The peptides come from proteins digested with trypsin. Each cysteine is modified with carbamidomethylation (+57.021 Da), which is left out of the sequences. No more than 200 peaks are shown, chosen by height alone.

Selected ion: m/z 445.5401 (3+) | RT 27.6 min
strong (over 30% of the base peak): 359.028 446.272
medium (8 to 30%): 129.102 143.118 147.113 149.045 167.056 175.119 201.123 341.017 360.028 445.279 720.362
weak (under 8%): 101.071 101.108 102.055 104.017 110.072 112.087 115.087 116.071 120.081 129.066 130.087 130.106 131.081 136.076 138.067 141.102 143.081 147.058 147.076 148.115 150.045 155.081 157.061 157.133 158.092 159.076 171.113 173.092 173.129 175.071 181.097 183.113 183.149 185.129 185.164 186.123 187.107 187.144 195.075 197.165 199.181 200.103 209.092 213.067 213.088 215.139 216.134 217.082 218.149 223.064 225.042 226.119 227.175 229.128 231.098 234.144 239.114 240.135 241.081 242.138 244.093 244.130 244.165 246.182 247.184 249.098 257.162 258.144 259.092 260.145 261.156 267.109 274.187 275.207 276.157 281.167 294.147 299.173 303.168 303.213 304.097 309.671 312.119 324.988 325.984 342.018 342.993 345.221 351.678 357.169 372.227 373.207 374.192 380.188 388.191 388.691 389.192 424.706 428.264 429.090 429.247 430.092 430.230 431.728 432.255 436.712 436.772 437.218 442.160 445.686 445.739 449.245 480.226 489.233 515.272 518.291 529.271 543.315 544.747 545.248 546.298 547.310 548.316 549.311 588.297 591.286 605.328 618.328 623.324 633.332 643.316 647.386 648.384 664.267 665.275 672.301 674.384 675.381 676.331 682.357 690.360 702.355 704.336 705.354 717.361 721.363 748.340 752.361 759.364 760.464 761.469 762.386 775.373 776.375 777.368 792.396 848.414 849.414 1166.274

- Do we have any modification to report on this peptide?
  No reportable modification.

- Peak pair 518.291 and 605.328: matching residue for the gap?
  Gap: 87.037 | Match: serine (S) | Residue mass: 87.032

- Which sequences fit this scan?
  DLEEAGDSGADKK (99%)

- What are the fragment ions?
  101.108 -> imm K, 102.055 -> imm E, 129.102 -> y1-H2O+, 130.087 -> y1-NH3+, 130.106 -> y1-H2O+ isotope, 147.113 -> y1+, 148.115 -> y1+ isotope, 187.107 -> y3-NH3++, 201.123 -> a2+, 275.207 -> y2+, 303.168 -> y6++, 351.678 -> y7-H2O++, 372.227 -> y3-H2O+, 373.207 -> y3-NH3+, 380.188 -> y8-H2O++, 424.706 -> y9++, 480.226 -> y10-H2O++, 489.233 -> y10++, 518.291 -> y5+, 544.747 -> y11-H2O++, 545.248 -> y11-H2O++ isotope, 588.297 -> y6-NH3+, 605.328 -> y6+, 720.362 -> y7+, 721.363 -> y7+ isotope, 759.364 -> y8-H2O+, 777.368 -> y8+, 848.414 -> y9+, 849.414 -> y9+ isotope

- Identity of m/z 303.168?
  The signal at m/z 303.168 is annotated y6++: the last 6 residues (SGADKK), charge 2+.

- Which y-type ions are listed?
  y1, y2, y5, y6, y7, y8, y9 and y10.